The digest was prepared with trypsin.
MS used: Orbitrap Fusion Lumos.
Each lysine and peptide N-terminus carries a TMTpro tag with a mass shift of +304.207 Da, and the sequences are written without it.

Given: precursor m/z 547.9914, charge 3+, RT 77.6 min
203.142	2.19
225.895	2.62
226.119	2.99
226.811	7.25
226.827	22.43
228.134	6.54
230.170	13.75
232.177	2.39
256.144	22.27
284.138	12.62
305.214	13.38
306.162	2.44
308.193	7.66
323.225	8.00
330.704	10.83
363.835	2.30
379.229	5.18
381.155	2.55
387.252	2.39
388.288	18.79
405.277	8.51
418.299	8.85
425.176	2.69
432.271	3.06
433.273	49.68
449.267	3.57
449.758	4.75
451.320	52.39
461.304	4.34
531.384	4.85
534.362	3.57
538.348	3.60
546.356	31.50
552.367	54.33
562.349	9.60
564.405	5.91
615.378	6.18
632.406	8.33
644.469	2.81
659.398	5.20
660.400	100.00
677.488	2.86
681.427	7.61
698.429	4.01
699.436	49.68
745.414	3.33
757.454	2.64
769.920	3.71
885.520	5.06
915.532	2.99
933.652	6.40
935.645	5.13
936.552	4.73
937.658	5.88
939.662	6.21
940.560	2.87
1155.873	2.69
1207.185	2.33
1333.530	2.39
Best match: QLNPWFTK
Confidence: 99%
PTMs: only the fixed ones; Elemental formula: C66[13C]14H122N14[15N]4O18; Monoisotopic mass: 1640.9536 Da; Precursor mass error: -0.7 ppm; Neutral mass: 1640.952 Da; Residues the ladder does not order: none
Fragment annotation: 451.320: y1 +K; 552.367: y2 +T; 699.436: y3 +F; 885.520: y4 +W; 433.273: b1 +Q; 546.356: b2 +L; 660.400: b3 +N; 757.454: b4 +P; 534.362: y2-H2O; 681.427: y3-H2O; 405.277: a1; 632.406: a3; 228.134: internal LN; 256.144: internal PW-CO; 284.138: internal PW; 305.214: whole tag